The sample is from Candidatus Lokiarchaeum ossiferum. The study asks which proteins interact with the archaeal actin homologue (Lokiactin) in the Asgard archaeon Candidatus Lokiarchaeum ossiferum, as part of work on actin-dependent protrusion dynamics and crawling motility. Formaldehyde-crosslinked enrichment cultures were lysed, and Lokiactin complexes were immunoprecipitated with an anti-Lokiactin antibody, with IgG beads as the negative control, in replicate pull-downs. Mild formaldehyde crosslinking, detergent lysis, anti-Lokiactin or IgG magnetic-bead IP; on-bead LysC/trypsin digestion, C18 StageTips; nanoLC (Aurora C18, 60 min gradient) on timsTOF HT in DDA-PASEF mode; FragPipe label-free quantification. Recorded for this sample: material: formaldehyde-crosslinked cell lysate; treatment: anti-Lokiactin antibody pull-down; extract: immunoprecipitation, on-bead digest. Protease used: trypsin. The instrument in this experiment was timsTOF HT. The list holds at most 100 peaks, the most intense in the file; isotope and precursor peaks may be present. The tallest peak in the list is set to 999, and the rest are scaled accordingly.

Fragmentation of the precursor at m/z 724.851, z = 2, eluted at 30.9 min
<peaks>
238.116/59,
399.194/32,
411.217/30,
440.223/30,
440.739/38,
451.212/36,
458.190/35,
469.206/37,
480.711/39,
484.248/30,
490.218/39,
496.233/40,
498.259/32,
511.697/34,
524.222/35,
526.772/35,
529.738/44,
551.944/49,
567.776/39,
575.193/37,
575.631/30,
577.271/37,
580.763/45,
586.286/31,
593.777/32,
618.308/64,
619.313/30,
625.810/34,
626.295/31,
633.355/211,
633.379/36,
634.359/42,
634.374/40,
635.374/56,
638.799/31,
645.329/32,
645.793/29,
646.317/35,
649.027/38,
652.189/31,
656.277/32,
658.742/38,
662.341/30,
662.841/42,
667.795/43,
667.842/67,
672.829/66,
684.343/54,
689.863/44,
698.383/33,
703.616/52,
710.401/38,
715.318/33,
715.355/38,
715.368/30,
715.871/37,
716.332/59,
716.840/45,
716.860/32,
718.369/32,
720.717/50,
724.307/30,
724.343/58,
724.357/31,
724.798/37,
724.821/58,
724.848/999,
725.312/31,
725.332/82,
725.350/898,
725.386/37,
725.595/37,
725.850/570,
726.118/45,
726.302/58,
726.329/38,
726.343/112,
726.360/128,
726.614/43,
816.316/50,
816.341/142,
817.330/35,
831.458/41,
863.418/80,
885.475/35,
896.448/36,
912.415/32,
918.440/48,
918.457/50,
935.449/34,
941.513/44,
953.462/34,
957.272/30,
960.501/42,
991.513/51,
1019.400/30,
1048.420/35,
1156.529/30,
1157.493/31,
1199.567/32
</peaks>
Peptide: DVNEKDDPEIFK
Estimated probability: 90%
PTMs: none; Theoretical neutral mass: 1447.6831 Da; Explained intensity: 43%
Ion assignments:
y7	863.418
y8	991.513
b4	458.190
b5	586.286
b7	816.341
precursor-NH3++	716.332
precursor++	724.848
precursor-NH3++ 13C	716.840
precursor++ 13C	725.350
precursor++ 13C2	725.850